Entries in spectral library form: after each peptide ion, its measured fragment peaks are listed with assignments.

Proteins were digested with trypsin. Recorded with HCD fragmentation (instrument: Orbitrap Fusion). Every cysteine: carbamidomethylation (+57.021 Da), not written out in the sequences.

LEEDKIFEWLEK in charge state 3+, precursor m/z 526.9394
	(215.139 100) = a2
	(173.465 65)
	(851.428 63) = y6
	(147.112 54) = y1
	(243.133 42) = b2
	(136.075 36)
	(159.091 32) = imm(W)
	(276.155 31) = y2
	(575.318 30) = y4
	(704.360 28) = y5
	(964.510 28) = y7
	(199.180 25)
	(258.144 25) = y2-H2O
	(733.864 24) = y11++ M+1
	(659.837 23) = y10-H2O++
	(724.359 21) = y11-H2O++
	(733.362 21) = y11++
	(201.123 21)
	(735.872 19)
	(175.118 19)
	(700.387 17) = a6
	(393.298 17)
	(244.129 17) = internal DK
	(249.123 17) = internal FE-CO
	(563.328 14)
	(669.343 14) = y10++ M+1
	(389.239 14) = y3
	(726.867 14)
	(856.442 13)
	(535.790 13)
	(726.364 13)
	(226.118 12)
	(668.844 12) = y10++
	(173.456 12)
	(229.118 12)
	(219.150 11)
	(191.117 11)
	(163.112 11)
	(133.086 10)
	(143.117 10)
	(620.849 10)
	(277.119 10) = internal FE
	(597.286 10) = b5-H2O
	(604.324 10) = y9++
	(197.128 10)
	(229.154 10)
	(592.833 9)
	(662.345 9)
	(592.330 9)
	(394.257 9)
	(463.199 9) = internal FEW
	(606.827 8)
	(183.149 8)
	(350.697 8)
	(201.159 8)
	(615.301 8) = b5
	(355.161 8)
	(183.113 8)
	(263.139 8)
	(755.402 8)
	(173.128 7)
	(233.164 7)
	(235.108 7)
	(728.383 7) = b6
Assignment confidence: confident

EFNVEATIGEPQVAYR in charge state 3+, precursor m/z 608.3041
	(733.398 100) = y6
	(367.203 59) = y6++
	(919.460 45) = y8
	(508.287 29) = y4
	(244.165 29)
	(355.070 25)
	(187.144 23) = internal TI-CO
	(373.150 20) = b3-H2O
	(409.219 20) = y3
	(226.118 19) = internal PQ
	(159.091 16)
	(636.345 16) = y5
	(201.123 15) = internal VE-CO
	(706.350 15)
	(715.325 15)
	(249.123 14) = a2
	(739.418 14)
	(231.112 14)
	(816.481 13)
	(175.119 13) = y1
	(157.133 13)
	(263.139 12)
	(738.415 12)
	(277.118 11) = b2
	(187.071 11) = internal GE
	(444.223 11)
	(472.219 11) = b4-H2O
	(147.113 11)
	(704.396 11)
	(284.124 11) = internal GEP
	(773.344 10) = b7-H2O
	(391.161 10) = b3
	(397.208 10) = internal IGEP
	(215.139 10) = internal TI
	(171.113 9) = internal IG
	(490.230 9) = b4
	(924.478 9)
	(922.480 9)
	(1005.526 9)
	(550.803 9)
	(229.118 9) = internal VE
	(200.139 8)
	(862.440 8) = y7
	(791.356 8) = b7
	(370.213 8)
	(358.690 8) = y6-NH3++
	(285.155 8)
	(300.155 8) = internal VEA
	(713.335 8)
	(851.447 8)
	(338.182 8) = y2
	(369.212 7)
	(259.107 7) = b2-H2O
	(242.149 7)
	(221.084 7)
	(199.180 7)
	(173.467 7)
	(170.045 7)
	(970.522 6)
	(833.441 6)
	(325.187 6) = internal PQV
	(173.128 6)
	(619.320 6) = y5-NH3
	(901.448 6) = y8-H2O
Assignment confidence: confident

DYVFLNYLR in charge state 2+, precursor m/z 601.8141
	(136.075 100) = imm(Y)
	(251.102 98) = a2
	(120.080 93) = imm(F)
	(825.461 73) = y6
	(173.460 69)
	(279.097 50) = b2
	(183.149 43)
	(129.102 36)
	(201.123 36)
	(175.118 35) = y1
	(147.112 32)
	(199.180 30)
	(211.144 29)
	(924.528 25) = y7
	(678.393 25) = y5
	(130.086 25)
	(200.139 24)
	(215.139 23)
	(143.117 23)
	(260.197 22)
	(187.144 22)
	(791.376 21)
	(173.128 21)
	(227.102 19)
	(731.429 19)
	(159.091 18)
	(230.077 18)
	(796.396 18)
	(593.304 18) = prec-NH3++
	(126.091 18)
	(229.118 17)
	(185.165 17)
	(171.149 16)
	(133.086 16)
	(565.309 16) = y4
	(858.471 15)
	(197.128 15)
	(227.175 15)
	(110.071 15)
	(233.164 15)
	(199.107 14)
	(171.112 14)
	(228.134 14)
	(263.138 14)
	(343.161 14)
	(219.149 14)
	(229.154 13)
	(173.470 13)
	(941.565 12)
	(301.081 11)
	(803.436 11)
	(416.250 11)
	(378.165 11) = b3
	(684.402 11)
	(772.423 11)
	(157.133 11)
	(213.159 10)
	(648.336 10)
	(209.102 10)
	(471.287 10)
	(763.376 10)
	(261.160 10)
	(248.160 10)
	(288.203 10) = y2
Assignment confidence: confident

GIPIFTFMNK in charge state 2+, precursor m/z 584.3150
	(183.149 100)
	(787.378 75) = y6
	(120.081 48) = imm(F)
	(211.144 47)
	(143.118 46) = a2
	(499.262 43) = y8++
	(791.391 24)
	(129.102 22) = y1-H2O
	(678.381 20)
	(997.513 19) = y8
	(900.463 19) = y7
	(136.076 18)
	(640.311 17) = y5
	(261.157 17) = y2
	(147.112 16) = y1
	(353.181 16)
	(173.461 15)
	(501.268 14)
	(233.164 12)
	(173.128 11)
	(791.466 11)
	(361.208 11)
	(531.313 11)
	(199.180 10)
	(262.139 10)
	(215.139 9)
	(175.119 9)
	(130.086 9) = y1-NH3
	(171.113 9) = b2
	(824.412 9)
	(539.264 8) = y4
	(268.165 8) = b3
	(201.123 8)
	(460.276 7)
	(219.113 7)
	(159.091 7)
	(226.118 7)
	(955.506 7)
	(185.164 7)
	(126.091 7)
	(227.175 6)
	(392.196 6) = y3
	(904.475 6)
	(842.420 6)
	(358.211 6) = internal PIF
	(188.070 6)
	(1001.526 6)
	(197.128 6)
	(730.382 6)
	(588.316 6)
	(459.260 6) = internal PIFT
	(315.130 6)
	(318.180 6)
	(378.181 5)
	(783.409 5)
	(169.097 5)
	(801.419 5)
	(173.092 5)
	(159.076 5)
	(187.144 5)
	(403.705 5)
	(606.328 5) = internal PIFTF
	(229.154 5)
	(166.086 5)
Assignment confidence: confident